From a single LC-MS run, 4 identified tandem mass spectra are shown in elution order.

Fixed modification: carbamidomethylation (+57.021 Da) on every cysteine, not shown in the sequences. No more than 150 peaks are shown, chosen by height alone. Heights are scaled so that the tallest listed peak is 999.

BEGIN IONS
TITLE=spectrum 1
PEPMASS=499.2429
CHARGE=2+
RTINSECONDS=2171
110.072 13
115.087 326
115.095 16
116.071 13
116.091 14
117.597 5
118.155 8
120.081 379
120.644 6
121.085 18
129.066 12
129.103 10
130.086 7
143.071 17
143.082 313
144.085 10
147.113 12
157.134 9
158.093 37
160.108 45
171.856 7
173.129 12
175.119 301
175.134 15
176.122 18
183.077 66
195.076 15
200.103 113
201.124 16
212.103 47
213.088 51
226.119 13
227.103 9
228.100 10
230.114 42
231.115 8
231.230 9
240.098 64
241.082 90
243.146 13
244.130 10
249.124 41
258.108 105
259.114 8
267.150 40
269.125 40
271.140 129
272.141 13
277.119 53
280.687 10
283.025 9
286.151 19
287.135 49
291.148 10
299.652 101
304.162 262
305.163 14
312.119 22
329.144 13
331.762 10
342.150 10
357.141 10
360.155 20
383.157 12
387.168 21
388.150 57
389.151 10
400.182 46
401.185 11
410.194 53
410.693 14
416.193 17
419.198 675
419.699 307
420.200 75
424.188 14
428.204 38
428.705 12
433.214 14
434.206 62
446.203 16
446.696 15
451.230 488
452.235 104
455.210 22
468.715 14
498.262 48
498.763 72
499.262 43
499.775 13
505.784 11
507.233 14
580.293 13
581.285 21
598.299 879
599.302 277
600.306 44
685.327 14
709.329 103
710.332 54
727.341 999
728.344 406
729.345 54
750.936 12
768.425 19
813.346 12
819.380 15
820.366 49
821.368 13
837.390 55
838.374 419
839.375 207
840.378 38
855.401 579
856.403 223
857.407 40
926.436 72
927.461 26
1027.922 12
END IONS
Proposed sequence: AAQEFFQ(deam)R, 0.99
Precursor mass error: +4.8 ppm
Assigned peaks: 115.087 is a2, 116.091 is a2 M+1, 120.081 is immonium F, 121.085 is immonium F M+1, 143.082 is b2, 144.085 is b2 M+1, 158.093 is y1-NH3, 175.119 is y1, 176.122 is y1 M+1, 200.103 is int(AQ), 230.114 is int(QE-CO), 240.098 is int(QE-H2O), 243.146 is a3, 249.124 is int(EF-CO), 258.108 is int(QE), 259.114 is int(QE) M+1, 271.140 is b3, 272.141 is b3 M+1, 277.119 is int(EF), 286.151 is y2-H2O, 287.135 is y2-NH3, 299.652 is y4^2, 304.162 is y2, 305.163 is y2 M+1, 329.144 is int(AQE), 383.157 is b4-NH3, 400.182 is b4, 401.185 is b4 M+1, 419.198 is y6-H2O^2, 419.699 is y6-H2O^2 M+1, 420.200 is y6-H2O^2 M+2, 424.188 is int(EFF), 428.204 is y6^2, 428.705 is y6^2 M+1, 434.206 is y3-NH3, 451.230 is y3, 452.235 is y3 M+1, 455.210 is y7-NH3^2, 580.293 is y4-H2O, 598.299 is y4, 599.302 is y4 M+1, 600.306 is y4 M+2, 709.329 is y5-H2O, 710.332 is y5-H2O M+1, 727.341 is y5, 728.344 is y5 M+1, 729.345 is y5 M+2, 837.390 is y6-H2O, 838.374 is y6-NH3, 839.375 is y6-NH3 M+1, 840.378 is y6-NH3 M+2, 855.401 is y6, 856.403 is y6 M+1, 857.407 is y6 M+2, 926.436 is y7

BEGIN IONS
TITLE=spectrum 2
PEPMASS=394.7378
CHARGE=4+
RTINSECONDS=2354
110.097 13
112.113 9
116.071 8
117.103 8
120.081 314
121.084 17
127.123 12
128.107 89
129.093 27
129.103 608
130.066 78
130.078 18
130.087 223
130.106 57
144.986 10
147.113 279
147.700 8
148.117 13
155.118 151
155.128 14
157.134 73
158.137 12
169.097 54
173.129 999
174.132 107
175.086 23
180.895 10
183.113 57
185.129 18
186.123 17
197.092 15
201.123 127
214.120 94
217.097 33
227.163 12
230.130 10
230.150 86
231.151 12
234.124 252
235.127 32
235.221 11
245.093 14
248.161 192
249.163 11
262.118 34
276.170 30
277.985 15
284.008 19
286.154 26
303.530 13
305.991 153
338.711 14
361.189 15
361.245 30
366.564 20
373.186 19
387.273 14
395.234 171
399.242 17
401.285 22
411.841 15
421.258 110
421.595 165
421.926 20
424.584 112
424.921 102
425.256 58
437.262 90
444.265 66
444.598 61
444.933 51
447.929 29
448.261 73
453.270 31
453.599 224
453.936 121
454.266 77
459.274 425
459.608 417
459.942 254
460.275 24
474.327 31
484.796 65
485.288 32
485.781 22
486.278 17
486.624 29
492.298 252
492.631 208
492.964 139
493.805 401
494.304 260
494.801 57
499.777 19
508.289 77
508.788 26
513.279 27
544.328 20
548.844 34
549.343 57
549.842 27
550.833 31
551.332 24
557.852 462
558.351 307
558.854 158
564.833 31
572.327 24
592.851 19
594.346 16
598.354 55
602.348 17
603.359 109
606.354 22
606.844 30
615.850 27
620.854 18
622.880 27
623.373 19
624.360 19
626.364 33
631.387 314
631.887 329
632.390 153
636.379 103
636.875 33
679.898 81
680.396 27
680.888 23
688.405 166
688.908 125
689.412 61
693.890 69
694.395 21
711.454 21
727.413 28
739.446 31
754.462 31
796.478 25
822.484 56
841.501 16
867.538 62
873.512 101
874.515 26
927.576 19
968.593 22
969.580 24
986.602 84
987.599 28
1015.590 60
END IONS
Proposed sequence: TVNFKINRELLTK, 0.99
Precursor mass error: +4.9 ppm
Assigned peaks: 116.071 is y2-NH3^2, 120.081 is immonium F, 121.084 is immonium F M+1, 129.103 is y1-H2O, 130.087 is y1-NH3, 147.113 is y1, 148.117 is y1 M+1, 173.129 is a2, 174.132 is a2 M+1, 183.113 is b2-H2O, 186.123 is int(VN-CO), 201.123 is b2, 214.120 is int(VN), 230.150 is y2-H2O, 231.151 is y2-H2O M+1, 234.124 is int(NF-CO), 235.127 is int(NF-CO) M+1, 248.161 is y2, 249.163 is y2 M+1, 262.118 is int(NF), 276.170 is int(FK), 286.154 is int(RE), 361.189 is int(VNF), 361.245 is y3, 421.258 is y10^3, 421.595 is y10^3 M+1, 421.926 is y10^3 M+2, 437.262 is y7^2, 459.274 is y11^3, 459.608 is y11^3 M+1, 459.942 is y11^3 M+2, 460.275 is y11^3 M+3, 474.327 is y4, 484.796 is y8-H2O^2, 485.288 is y8-NH3^2, 492.298 is y12^3, 492.631 is y12^3 M+1, 492.964 is y12^3 M+2, 493.805 is y8^2, 494.304 is y8^2 M+1, 494.801 is y8^2 M+2, 513.279 is int(INRE), 548.844 is y9-H2O^2, 549.343 is y9-NH3^2, 549.842 is y9-NH3^2 M+1, 557.852 is y9^2, 558.351 is y9^2 M+1, 558.854 is y9^2 M+2, 572.327 is b5-H2O, 622.880 is y10-NH3^2, 631.387 is y10^2, 631.887 is y10^2 M+1, 632.390 is y10^2 M+2, 679.898 is y11-NH3^2, 680.396 is y11-NH3^2 M+1, 688.405 is y11^2, 688.908 is y11^2 M+1, 689.412 is y11^2 M+2, 873.512 is y7, 874.515 is y7 M+1, 968.593 is y8-H2O, 969.580 is y8-NH3, 986.602 is y8, 987.599 is y8 M+1

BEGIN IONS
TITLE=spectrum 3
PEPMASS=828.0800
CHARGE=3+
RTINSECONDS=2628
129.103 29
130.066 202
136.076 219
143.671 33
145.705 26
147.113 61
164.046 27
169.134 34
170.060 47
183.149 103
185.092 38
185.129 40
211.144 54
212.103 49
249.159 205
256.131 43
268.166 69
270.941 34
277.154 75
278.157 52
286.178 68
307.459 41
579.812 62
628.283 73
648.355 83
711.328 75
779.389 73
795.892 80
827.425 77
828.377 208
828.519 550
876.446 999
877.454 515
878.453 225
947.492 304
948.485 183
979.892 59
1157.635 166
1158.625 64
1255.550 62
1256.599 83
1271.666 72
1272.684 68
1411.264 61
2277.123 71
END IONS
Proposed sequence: YLSSVSSQETQGGPLAPMTGTIEK isolated at M+1, 0.90
Assigned peaks: 129.103 is y1-H2O, 130.066 is y2-NH3^2, 136.076 is immonium Y, 147.113 is y1, 183.149 is int(PL-CO), 185.129 is int(LA), 211.144 is int(PL), 212.103 is int(GGP), 249.159 is a2, 268.166 is int(GPL), 277.154 is b2, 648.355 is y6, 779.389 is y7, 876.446 is y8, 877.454 is y8 M+1, 878.453 is y8 M+2, 947.492 is y9, 1157.635 is y11, 1271.666 is y13

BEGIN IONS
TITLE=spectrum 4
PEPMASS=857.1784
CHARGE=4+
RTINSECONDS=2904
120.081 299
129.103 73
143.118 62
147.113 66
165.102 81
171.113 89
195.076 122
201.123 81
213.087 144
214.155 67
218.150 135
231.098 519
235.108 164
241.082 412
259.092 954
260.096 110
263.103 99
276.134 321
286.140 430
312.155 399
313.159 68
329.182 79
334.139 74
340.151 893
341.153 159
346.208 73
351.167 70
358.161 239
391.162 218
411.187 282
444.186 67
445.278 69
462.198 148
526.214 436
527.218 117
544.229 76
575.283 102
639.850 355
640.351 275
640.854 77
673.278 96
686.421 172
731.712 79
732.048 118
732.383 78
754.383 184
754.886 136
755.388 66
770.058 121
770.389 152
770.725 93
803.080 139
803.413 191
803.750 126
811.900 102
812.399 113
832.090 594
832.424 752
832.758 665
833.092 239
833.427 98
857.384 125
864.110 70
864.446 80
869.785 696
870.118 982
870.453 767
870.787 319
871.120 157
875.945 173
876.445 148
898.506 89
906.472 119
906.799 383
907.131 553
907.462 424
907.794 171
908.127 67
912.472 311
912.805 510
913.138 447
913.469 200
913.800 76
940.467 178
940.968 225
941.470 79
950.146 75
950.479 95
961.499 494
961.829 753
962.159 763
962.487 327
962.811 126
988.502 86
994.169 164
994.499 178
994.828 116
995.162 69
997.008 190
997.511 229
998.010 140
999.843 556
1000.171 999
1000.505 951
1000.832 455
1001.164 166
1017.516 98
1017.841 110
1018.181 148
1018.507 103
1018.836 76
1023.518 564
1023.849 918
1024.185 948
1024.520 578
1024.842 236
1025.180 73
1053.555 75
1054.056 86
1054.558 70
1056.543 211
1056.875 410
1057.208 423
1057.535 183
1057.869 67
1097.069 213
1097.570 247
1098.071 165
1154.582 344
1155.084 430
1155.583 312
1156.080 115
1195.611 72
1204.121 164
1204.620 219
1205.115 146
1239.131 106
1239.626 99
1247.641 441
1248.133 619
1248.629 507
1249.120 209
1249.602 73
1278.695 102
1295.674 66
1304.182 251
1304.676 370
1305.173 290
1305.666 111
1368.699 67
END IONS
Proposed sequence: EEVADFQLSVDSLLEKDNDHSRPDIQVQAK, 0.99
Precursor mass error: +2.9 ppm
Assigned peaks: 120.081 is immonium F, 129.103 is y1-H2O, 143.118 is int(VA-CO), 147.113 is y1, 171.113 is int(VA), 201.123 is y2-NH3, 213.087 is int(PD), 218.150 is y2, 231.098 is a2, 235.108 is int(DF-CO), 241.082 is b2-H2O, 259.092 is b2, 260.096 is b2 M+1, 263.103 is int(DF), 276.134 is int(FQ), 286.140 is int(VAD), 329.182 is y3-NH3, 334.139 is int(ADF), 340.151 is b3-H2O, 341.153 is b3-H2O M+1, 346.208 is y3, 358.161 is b3, 391.162 is int(DFQ), 411.187 is b4-H2O, 445.278 is y4, 462.198 is int(ADFQ), 526.214 is b5-H2O, 527.218 is b5-H2O M+1, 544.229 is b5, 639.850 is y11^2, 640.351 is y11^2 M+1, 640.854 is y11^2 M+2, 673.278 is b6-H2O, 686.421 is y6, 731.712 is y19^3, 732.048 is y19^3 M+1, 732.383 is y19^3 M+2, 754.383 is y13^2, 754.886 is y13^2 M+1, 755.388 is y13^2 M+2, 770.058 is y20^3, 770.389 is y20^3 M+1, 770.725 is y20^3 M+2, 803.080 is y21^3, 803.413 is y21^3 M+1, 803.750 is y21^3 M+2, 811.900 is y14^2, 812.399 is y14^2 M+1, 832.090 is y22^3, 832.424 is y22^3 M+1, 832.758 is y22^3 M+2, 833.092 is y22^3 M+3, 869.785 is y23^3, 870.118 is y23^3 M+1, 870.453 is y23^3 M+2, 870.787 is y23^3 M+3, 875.945 is y15^2, 876.445 is y15^2 M+1, 898.506 is y8, 912.472 is y24^3, 912.805 is y24^3 M+1, 913.138 is y24^3 M+2, 913.469 is y24^3 M+3, 940.467 is y16^2, 940.968 is y16^2 M+1, 941.470 is y16^2 M+2, 961.499 is y25^3, 961.829 is y25^3 M+1, 962.159 is y25^3 M+2, 962.487 is y25^3 M+3, 988.502 is y17-NH3^2, 997.008 is y17^2, 997.511 is y17^2 M+1, 998.010 is y17^2 M+2, 999.843 is y26^3, 1000.171 is y26^3 M+1, 1000.505 is y26^3 M+2, 1000.832 is y26^3 M+3, 1023.518 is y27^3, 1023.849 is y27^3 M+1, 1024.185 is y27^3 M+2, 1024.520 is y27^3 M+3, 1053.555 is y18^2, 1054.056 is y18^2 M+1, 1054.558 is y18^2 M+2, 1056.543 is y28^3, 1056.875 is y28^3 M+1, 1057.208 is y28^3 M+2, 1057.535 is y28^3 M+3, 1097.069 is y19^2, 1097.570 is y19^2 M+1, 1098.071 is y19^2 M+2, 1154.582 is y20^2, 1155.084 is y20^2 M+1, 1155.583 is y20^2 M+2, 1156.080 is y20^2 M+3, 1195.611 is y21-NH3^2, 1204.121 is y21^2, 1204.620 is y21^2 M+1, 1205.115 is y21^2 M+2, 1239.131 is y22-NH3^2, 1239.626 is y22-NH3^2 M+1, 1247.641 is y22^2, 1248.133 is y22^2 M+1, 1248.629 is y22^2 M+2, 1278.695 is y11, 1295.674 is y23-NH3^2, 1304.182 is y23^2, 1304.676 is y23^2 M+1, 1305.173 is y23^2 M+2, 1305.666 is y23^2 M+3

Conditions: The sample was obtained from Homo sapiens. The peptides result from digestion with trypsin. Fragmentation was carried out by HCD.